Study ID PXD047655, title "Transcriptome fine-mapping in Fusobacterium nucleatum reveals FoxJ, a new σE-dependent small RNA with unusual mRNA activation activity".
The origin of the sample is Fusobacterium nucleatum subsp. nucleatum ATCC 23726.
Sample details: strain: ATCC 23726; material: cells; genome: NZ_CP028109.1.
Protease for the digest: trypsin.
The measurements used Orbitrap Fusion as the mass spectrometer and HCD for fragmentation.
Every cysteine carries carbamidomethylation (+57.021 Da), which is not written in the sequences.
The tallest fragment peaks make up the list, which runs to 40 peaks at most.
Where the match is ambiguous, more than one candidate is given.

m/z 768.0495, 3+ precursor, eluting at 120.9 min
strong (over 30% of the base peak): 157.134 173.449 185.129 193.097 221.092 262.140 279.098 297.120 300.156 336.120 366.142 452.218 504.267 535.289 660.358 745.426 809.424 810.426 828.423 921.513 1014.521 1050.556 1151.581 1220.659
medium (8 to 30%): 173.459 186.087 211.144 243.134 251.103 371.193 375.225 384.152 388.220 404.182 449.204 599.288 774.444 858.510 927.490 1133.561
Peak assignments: 186.087 b2; 297.120 b3-NH3; 300.156 VAE internal; 384.152 b4-NH3; 828.423 y8; 927.490 y9; 1014.521 y10
Peptide call: QGQSLMMYVIHSVAEHTTAAK
Confidence: 0.90
Error: +0.9 ppm; Explained intensity: 16%; Bonds covered: 4 of 20; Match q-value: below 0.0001; Residues whose order the peaks leave open: Q1-G2, Q3-H11, A14-K21